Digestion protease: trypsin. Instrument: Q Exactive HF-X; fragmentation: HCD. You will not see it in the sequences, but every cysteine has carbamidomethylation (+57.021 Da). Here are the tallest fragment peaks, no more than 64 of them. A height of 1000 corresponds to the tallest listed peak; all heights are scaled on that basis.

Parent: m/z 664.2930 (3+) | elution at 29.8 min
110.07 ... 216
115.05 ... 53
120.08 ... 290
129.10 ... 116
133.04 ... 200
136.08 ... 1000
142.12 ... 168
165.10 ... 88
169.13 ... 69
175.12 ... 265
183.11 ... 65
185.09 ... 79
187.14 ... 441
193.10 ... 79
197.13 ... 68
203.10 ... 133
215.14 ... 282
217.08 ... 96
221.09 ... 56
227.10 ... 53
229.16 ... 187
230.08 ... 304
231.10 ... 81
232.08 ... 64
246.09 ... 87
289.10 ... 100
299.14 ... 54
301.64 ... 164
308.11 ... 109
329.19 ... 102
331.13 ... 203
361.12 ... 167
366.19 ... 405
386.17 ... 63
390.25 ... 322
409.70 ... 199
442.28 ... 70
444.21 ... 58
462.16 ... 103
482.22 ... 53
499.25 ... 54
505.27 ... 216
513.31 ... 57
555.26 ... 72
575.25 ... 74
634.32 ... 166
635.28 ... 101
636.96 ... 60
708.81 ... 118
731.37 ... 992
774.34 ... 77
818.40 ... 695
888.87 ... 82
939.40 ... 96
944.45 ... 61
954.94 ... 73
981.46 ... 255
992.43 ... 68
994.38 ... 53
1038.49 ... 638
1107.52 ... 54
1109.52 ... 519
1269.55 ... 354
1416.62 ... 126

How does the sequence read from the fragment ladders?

A neutral mass of 1989.857 Da follows from the precursor at m/z 664.2930 with charge 3+.

y-ion ladder, read starting at the C-terminus, from H2O plus a proton (19.018):
y1 175.12: +156.10 = R
y3 390.25: +215.13 = a gap (could be K + S, in either order)
y4 505.27: +115.02 = D
y5 634.32: +129.05 = E
y6 731.37: +97.05 = P
y7 818.40: +87.03 = S
y8 981.46: +163.06 = Y
y9 1038.49: +57.03 = G
y10 1109.52: +71.03 = A
y11 1269.55: +160.03 = C(+57.02)
y12 1416.62: +147.07 = F
How far from the last y ion to MH+? 574.24 = a gap of unknown composition

b series, read from the N-terminus, starting from a proton (1.007):
b2 215.14: +214.13 = a gap (could be L/I + T, in either order)
b4 444.21: +229.07 = a gap (could be D + N, in either order)
b5 575.25: +131.04 = M

From these steps alone: <gap 214.13><gap 229.07>MFCAGYSPED<gap 215.13>R.

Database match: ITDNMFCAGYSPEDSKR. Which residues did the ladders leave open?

IT accounts for the 214.13 gap (calc. 214.132).
DN accounts for the 229.07 gap (calc. 229.070).
SK accounts for the 215.13 gap (calc. 215.127).
Calculated mass 1989.856 Da; observed 1989.857 Da.

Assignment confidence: 99%
Annotated peaks:
136.08  immonium Y
731.37  y6+
818.40  y7+
1038.49  y9+
1109.52  y10+
187.14  a2+
366.19  y6++
1269.55  y11+
390.25  y3+
230.08  internal DN
120.08  immonium F
215.14  b2+
175.12  y1+
981.46  y8+
505.27  y4+
331.13  internal TDN
133.04  immonium C(cam)
409.70  y7++
361.12  internal DNM
634.32  y5+
1416.62  y12+
708.81  y12++
308.11  internal FC
462.16  internal TDNM
635.28  y11++
289.10  internal CAG
217.08  internal TD
939.40  y16++
246.09  internal NM
888.87  y15++
193.10  internal GY-CO
185.09  internal SP
774.34  y13++
575.25  b5+
555.26  y10++
197.13  b2-H2O+
232.08  internal CA
444.21  b4+
221.09  internal GY
227.10  internal PE